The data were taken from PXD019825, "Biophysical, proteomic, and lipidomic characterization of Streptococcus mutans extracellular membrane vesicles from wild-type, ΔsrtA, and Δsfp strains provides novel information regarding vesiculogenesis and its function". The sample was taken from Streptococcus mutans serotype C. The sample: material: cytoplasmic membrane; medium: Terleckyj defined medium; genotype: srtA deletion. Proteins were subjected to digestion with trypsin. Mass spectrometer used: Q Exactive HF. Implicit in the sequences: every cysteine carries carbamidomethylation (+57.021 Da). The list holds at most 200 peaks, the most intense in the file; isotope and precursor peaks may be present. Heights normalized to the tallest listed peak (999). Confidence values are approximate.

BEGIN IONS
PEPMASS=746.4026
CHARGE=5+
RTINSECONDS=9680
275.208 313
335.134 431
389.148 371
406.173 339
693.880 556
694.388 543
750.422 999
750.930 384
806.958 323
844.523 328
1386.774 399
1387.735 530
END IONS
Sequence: GNYAIEGINELRDEVDTLLIISNNNLLEIVDKK
Confidence: 0.60
Labelled peaks:
y2	275.21
b3	335.13
b4-NH3	389.15
b4	406.17
y12^2	693.88
y12^2 isotope	694.39
y13^2	750.42
y13^2 isotope	750.93
y14^2	806.96
y7	844.52
y12	1386.77